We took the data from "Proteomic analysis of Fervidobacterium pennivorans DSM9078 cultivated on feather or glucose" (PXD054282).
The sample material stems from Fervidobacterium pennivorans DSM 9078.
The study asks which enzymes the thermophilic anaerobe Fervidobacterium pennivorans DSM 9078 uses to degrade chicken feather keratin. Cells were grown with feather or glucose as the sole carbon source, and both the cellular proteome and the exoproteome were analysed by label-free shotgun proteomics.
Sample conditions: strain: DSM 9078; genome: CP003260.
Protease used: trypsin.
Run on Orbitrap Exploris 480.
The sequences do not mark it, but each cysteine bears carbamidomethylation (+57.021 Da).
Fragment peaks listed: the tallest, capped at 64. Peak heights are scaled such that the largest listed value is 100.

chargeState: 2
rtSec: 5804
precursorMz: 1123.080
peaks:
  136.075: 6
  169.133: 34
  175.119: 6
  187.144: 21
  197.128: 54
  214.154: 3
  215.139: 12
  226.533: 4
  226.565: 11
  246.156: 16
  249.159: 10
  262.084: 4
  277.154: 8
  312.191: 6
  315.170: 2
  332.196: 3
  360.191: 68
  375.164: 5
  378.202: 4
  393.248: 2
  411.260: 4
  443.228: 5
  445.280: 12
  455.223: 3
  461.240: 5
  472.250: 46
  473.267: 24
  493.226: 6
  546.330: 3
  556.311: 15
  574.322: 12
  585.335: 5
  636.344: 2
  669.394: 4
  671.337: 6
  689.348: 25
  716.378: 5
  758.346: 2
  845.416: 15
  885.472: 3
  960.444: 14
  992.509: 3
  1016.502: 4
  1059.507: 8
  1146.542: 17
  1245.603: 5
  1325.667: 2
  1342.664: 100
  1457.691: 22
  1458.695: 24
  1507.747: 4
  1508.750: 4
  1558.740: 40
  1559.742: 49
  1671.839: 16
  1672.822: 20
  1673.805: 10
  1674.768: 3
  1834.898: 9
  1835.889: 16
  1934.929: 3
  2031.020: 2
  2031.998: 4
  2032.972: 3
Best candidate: TIPVYITDPVSVDEMIPEAR [0.99]
PTMs: none | Calculated mass: 2244.1348 Da | Explained intensity: 77% | Backbone bonds with an ion: 17 of 19 | Order not fixed by the main ion series: T1-I2, P17-E18
Ion assignments: 1342.664 = y12, 360.191 = int(PVY), 197.128 = b2-H2O, 1559.742 = y14 isotope, 472.250 = y4, 1558.740 = y14, 689.348 = int(PVYITD), 1458.695 = y13 isotope, 1457.691 = y13, 187.144 = a2, 1146.542 = y10, 246.156 = y2, 1835.889 = y16 isotope, 845.416 = y7, 556.311 = b5-H2O, 960.444 = y8, 574.322 = b5, 215.139 = b2, 249.159 = int(YI-CO), 1834.898 = y16, 277.154 = int(YI), 1059.507 = y9, 493.226 = int(YITD), 136.075 = imm Y, 175.119 = y1, 312.191 = b3, 585.335 = y5, 716.378 = y6, 1245.603 = y11, 378.202 = int(YIT), 669.394 = b6-H2O, 411.260 = b4, 885.472 = b8-H2O, 546.330 = a5, 455.223 = y4-NH3, 393.248 = b4-H2O, 2031.020 = y18